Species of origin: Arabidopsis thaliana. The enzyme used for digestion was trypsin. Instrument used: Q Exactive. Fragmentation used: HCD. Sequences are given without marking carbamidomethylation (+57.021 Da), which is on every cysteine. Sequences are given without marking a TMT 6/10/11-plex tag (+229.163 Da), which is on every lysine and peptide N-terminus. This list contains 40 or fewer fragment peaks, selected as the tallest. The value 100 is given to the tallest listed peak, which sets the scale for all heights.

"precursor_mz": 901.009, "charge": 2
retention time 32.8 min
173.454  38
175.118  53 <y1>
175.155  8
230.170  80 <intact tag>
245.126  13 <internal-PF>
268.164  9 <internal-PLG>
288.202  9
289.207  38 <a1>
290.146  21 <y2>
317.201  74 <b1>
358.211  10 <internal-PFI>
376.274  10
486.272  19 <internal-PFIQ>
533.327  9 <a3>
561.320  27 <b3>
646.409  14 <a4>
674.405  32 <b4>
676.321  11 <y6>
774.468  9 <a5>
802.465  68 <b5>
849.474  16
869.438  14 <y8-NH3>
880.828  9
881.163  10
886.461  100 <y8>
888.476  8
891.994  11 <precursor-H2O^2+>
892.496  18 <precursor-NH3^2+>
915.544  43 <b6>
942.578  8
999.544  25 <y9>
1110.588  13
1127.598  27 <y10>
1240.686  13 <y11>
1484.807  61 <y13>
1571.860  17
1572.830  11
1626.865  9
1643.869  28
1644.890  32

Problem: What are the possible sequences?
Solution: SPFIQIPLGVTEDR
Confidence: secure

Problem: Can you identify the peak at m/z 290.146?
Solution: m/z 290.146 = y2; the last 2 residues (DR), charge 1+.

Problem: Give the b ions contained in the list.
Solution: b1, b3, b4, b5 and b6.